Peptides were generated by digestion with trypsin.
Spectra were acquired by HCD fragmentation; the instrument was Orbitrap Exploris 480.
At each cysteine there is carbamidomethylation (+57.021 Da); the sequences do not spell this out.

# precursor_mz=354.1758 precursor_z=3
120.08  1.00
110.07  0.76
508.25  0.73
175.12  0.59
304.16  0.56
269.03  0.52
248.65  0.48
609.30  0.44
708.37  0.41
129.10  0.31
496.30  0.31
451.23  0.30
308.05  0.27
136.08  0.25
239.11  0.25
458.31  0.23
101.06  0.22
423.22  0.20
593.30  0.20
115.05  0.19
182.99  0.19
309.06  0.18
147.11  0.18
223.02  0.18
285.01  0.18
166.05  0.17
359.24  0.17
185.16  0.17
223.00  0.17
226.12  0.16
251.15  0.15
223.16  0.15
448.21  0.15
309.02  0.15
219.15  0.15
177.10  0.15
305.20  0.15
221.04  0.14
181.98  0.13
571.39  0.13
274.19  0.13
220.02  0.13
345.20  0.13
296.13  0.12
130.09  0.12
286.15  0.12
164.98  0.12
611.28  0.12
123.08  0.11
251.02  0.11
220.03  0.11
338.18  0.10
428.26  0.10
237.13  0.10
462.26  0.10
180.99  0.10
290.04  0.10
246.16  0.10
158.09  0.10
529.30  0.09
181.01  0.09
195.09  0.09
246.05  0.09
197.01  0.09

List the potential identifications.
GGTHVTGFER (confident)

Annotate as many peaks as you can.
110.07 [Imm-H], 115.05 [b2], 120.08 [Imm-F], 158.09 [y1-NH3], 175.12 [y1], 226.12 [y3++], 286.15 [y2-H2O], 296.13 [int. GTH], 304.16 [y2], 338.18 [int. THV], 423.22 [y7++], 451.23 [y3], 508.25 [y4], 609.30 [y5], 708.37 [y6]